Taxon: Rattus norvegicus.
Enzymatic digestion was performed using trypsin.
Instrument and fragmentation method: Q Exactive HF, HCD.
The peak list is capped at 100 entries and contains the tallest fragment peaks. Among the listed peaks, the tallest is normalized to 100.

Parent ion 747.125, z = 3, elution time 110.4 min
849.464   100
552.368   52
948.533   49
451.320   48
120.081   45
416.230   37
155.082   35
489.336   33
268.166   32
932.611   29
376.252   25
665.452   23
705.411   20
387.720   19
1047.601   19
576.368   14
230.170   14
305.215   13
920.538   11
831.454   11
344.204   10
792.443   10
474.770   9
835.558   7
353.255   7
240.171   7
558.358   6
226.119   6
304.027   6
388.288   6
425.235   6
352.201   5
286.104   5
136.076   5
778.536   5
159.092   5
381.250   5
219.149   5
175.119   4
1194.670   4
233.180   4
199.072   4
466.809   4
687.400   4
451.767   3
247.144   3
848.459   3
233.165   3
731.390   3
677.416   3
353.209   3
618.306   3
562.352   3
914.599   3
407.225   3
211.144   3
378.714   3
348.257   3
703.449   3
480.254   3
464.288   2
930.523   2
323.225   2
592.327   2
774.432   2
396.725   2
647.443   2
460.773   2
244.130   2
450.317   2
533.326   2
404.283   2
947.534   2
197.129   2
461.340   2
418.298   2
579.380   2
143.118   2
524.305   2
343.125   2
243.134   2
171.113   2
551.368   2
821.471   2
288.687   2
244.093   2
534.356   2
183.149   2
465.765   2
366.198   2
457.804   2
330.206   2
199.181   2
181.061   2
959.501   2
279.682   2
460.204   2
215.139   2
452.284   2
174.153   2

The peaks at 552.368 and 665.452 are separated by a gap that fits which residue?
With a residue mass of 113.084, leucine or isoleucine (L/I) matches the gap of 113.084.

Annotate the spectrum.
451.320: y(1); 552.368: y(2); 665.452: y(3); 778.536: y(4); 835.558: y(5); 932.611: y(6); 466.809: y(6)(2+); 376.252: b(1); 489.336: b(2); 576.368: b(3); 705.411: b(4); 792.443: b(5); 849.464: b(6); 948.533: b(7); 1047.601: b(8); 1194.670: b(9); 534.356: y(2)-H2O; 647.443: y(3)-H2O; 914.599: y(6)-H2O; 457.804: y(6)-H2O(2+); 558.358: b(3)-H2O; 687.400: b(4)-H2O; 774.432: b(5)-H2O; 831.454: b(6)-H2O; 930.523: b(7)-H2O; 348.257: a(1); 461.340: a(2); 677.416: a(4); 821.471: a(6); 920.538: a(7); 143.118: internal GL-CO; 155.082: internal PG; 171.113: internal GL; 183.149: internal LP-CO; 197.129: internal LT-H2O; 211.144: internal LP; 215.139: internal LT; 219.149: internal VF-CO; 226.119: internal SGV-H2O; 244.130: internal SGV; 247.144: internal VF; 268.166: internal LPG; 381.250: internal LPGL; 120.081: immonium F; 305.215: tag ion

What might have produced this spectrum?
(tmtpro)-AISESGVVFLPGLLTK(tmtpro) (99%)

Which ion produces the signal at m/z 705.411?
Identity of m/z 705.411: b(4) - the first 4 residues (AISE), charge 1+.